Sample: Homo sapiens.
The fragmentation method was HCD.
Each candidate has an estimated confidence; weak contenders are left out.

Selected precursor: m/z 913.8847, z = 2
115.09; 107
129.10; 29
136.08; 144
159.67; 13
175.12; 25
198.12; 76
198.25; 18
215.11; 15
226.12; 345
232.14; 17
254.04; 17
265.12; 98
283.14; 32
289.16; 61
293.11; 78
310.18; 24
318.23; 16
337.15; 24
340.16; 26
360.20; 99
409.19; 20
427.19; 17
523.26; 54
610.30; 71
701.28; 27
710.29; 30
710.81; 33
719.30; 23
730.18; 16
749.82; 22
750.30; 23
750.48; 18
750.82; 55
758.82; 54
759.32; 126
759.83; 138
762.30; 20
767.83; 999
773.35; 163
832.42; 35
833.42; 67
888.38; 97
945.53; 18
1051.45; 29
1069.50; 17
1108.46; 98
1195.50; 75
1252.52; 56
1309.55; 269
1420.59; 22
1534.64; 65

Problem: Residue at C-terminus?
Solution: That is arginine (R).

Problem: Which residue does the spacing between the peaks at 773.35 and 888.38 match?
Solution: The interval measures 115.03 and matches aspartate (D), residue mass 115.03.

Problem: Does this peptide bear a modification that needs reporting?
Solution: None.

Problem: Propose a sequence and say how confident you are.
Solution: {"YEPQGGSGYDYSYAGGR": "99%"}

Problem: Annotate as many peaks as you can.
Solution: 175.12: y1, 232.14: y2, 289.16: y3, 360.20: y4, 523.26: y5, 610.30: y6, 773.35: y7, 888.38: y8, 1051.45: y9, 1108.46: y10, 1195.50: y11, 1252.52: y12, 1309.55: y13, 1534.64: y15, 767.83: y15++, 293.11: b2, 719.30: b7, 215.11: y2-NH3, 1420.59: y14-NH3, 710.29: y14-H2O++, 758.82: y15-H2O++, 759.32: y15-NH3++, 701.28: b7-H2O, 265.12: a2, 198.12: PQ-CO internal, 226.12: PQ internal, 283.14: PQG internal, 340.16: PQGG internal, 427.19: PQGGS internal, 136.08: Imm-Y, 759.83: y15-NH3++ iso1

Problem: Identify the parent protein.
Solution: Heterogeneous nuclear ribonucleoprotein K (HNRNPK, P61978), residues 361 to 377.

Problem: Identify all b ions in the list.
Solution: b2 and b7.

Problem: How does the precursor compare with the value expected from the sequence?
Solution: Theoretical m/z = 913.8845, thus error = +0.3 ppm.